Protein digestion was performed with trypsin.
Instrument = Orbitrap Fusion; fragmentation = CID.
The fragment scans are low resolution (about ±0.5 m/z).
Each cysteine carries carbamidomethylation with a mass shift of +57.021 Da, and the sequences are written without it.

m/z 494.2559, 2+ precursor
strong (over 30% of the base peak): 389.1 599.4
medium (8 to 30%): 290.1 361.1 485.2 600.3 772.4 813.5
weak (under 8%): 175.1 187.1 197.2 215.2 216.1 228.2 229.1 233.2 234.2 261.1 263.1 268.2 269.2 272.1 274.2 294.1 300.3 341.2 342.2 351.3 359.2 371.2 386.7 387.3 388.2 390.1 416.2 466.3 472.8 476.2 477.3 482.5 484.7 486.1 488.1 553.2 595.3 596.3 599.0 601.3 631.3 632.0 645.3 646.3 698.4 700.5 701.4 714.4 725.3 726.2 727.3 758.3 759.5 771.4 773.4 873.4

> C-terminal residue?
Arginine, symbol R.

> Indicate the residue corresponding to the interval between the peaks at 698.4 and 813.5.
Gap 115.1: aspartate (D), residue mass 115.0.

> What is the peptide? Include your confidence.
SSDVPLDVR (confidence 0.99)

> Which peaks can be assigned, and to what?
274.2 is y2 | 599.4 is y5 | 698.4 is y6 | 813.5 is y7 | 290.1 is b3 | 714.4 is b7 | 272.1 is b3-H2O | 361.1 is a4 | 389.1 is b4 or y3 | 600.3 is y5 isotope

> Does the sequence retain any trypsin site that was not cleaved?
No site was missed.

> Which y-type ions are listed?
y2, y5, y6 and y7.

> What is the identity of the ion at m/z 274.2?
The ion at m/z 274.2 is y2, corresponding to the last 2 residues (VR), charge 1+.